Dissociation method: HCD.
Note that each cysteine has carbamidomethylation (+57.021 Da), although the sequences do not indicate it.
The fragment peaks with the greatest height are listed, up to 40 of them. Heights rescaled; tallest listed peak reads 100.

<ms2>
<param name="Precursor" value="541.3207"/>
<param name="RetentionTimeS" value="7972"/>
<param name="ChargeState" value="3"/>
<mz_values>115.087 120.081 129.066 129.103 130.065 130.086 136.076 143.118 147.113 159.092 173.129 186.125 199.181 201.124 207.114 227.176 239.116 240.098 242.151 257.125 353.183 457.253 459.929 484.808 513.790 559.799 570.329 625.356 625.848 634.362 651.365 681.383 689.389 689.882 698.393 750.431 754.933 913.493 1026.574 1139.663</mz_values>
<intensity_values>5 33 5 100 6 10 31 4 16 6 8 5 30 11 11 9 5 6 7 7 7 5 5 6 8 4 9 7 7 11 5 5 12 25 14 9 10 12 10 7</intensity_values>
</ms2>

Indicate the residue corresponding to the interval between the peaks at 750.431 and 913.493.
Gap of 163.062 observed, consistent with residue mass 163.063 for tyrosine (Y).

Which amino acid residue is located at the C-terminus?
K (lysine).

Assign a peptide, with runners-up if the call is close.
LLQQILYGRNYIK
Estimated confidence: very high, 99%

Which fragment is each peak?
- 129.103: y1-H2O
- 130.086: y1-NH3
- 136.076: Imm-Y
- 147.113: y1
- 199.181: a2
- 227.176: b2
- 242.151: int(LQ)
- 257.125: int(QQ)
- 457.253: y7++
- 513.790: y8++
- 570.329: y9++
- 625.848: y10-NH3++
- 634.362: y10++
- 689.882: y11-NH3++
- 698.393: y11++
- 750.431: y6
- 754.933: y12++
- 913.493: y7
- 1026.574: y8
- 1139.663: y9

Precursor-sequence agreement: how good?
The theoretical m/z is 541.3190, which gives an error of +3.1 ppm.

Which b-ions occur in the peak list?
b2.

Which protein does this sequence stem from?
Alpha-2,8-sialyltransferase 8E (ST8SIA5, O15466), residues 31 to 43.